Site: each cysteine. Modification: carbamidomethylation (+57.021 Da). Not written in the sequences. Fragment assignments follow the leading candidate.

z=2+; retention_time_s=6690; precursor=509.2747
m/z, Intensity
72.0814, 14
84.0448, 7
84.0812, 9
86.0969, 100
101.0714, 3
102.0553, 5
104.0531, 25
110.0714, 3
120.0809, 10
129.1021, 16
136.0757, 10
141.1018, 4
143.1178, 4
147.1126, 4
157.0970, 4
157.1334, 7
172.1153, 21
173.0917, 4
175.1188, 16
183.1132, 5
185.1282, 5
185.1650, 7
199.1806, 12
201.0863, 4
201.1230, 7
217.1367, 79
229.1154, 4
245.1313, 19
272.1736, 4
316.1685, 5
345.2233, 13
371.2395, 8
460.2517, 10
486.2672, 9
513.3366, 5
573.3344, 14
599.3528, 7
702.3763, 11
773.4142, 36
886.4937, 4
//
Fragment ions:
m/z 175.1188: y1
m/z 345.2233: y3
m/z 460.2517: y4
m/z 573.3344: y5
m/z 702.3763: y6
m/z 773.4142: y7
m/z 886.4937: y8
m/z 245.1313: b2
m/z 316.1685: b3
m/z 217.1367: a2
m/z 157.1334: int(LA-CO)
m/z 173.0917: int(AE-CO)
m/z 185.1282: int(LA)
m/z 201.0863: int(AE)
m/z 72.0814: imm. V
m/z 84.0448: imm. E-H2O
m/z 86.0969: imm. L/I
m/z 102.0553: imm. E
m/z 104.0531: imm. M
Best match: MLAELDVAR (confidence 99%)
PTMs: none; Mass error: +2.3 ppm; Share of listed intensity explained: 71%; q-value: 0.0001; Residues whose order the peaks leave open: V7-A8

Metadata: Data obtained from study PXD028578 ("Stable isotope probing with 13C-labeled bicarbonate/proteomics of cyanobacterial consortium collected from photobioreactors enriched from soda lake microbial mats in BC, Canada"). Sample conditions: organism: cyanobacterial consortium (Candidatus Phormidium alkaliphilum with heterotrophic bacteria); material: cell pellet; treatment: 13C-bicarbonate (2% 13C); setting: stirred photobioreactor, 16:8 h light:dark. Enzymatic digestion was performed using trypsin. Mass spectrometer: Q Exactive. Fragmentation method: HCD.